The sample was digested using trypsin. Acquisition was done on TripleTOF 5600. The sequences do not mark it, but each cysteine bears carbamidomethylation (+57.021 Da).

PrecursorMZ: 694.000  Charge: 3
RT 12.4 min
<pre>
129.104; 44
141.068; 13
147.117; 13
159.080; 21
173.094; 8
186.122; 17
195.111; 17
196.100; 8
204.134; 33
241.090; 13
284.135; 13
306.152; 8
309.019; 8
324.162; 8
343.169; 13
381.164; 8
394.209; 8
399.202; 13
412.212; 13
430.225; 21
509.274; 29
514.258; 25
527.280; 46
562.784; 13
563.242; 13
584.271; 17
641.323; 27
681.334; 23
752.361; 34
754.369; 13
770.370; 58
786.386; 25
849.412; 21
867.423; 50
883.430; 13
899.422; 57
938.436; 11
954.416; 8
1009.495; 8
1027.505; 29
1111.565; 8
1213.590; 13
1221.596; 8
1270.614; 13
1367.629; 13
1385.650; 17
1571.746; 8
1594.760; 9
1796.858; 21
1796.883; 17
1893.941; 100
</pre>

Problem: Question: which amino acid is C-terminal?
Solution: Lysine (K)

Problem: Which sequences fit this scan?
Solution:
1. GEPPEGKGDSVKEEGGPPEGK	99%

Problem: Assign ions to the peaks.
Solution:
- 1893.941: y19
- 770.370: y8
- 899.422: y9
- 527.280: y5
- 752.361: b8
- 204.134: y2
- 509.274: y5-18
- 1027.505: y10
- 641.323: y7
- 514.258: y10(2+)
- 1796.858: y18
- 430.225: y4
- 186.122: y2-18
- 195.111: int. PP
- 584.271: int. PEGKGD
- 1385.650: y14
- 1213.590: y12
- 1367.629: y14-18
- 412.212: y4-18
- 954.416: b10
- 1009.495: y10-18

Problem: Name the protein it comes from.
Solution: Filensin (BFSP1, Q06002), residues 545 to 565.

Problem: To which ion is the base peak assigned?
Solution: The peak at m/z 1893.941 comes from y19, that is, the last 19 residues (PPEGKGDSVKEEGGPPEGK), charge 1+.

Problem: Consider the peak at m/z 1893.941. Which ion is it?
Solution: Assignment for m/z 1893.941: y19, i.e. the last 19 residues (PPEGKGDSVKEEGGPPEGK), charge 1+.

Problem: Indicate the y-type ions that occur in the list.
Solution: y2, y4, y5, y7, y8, y9, y10, y12, y14, y18 and y19.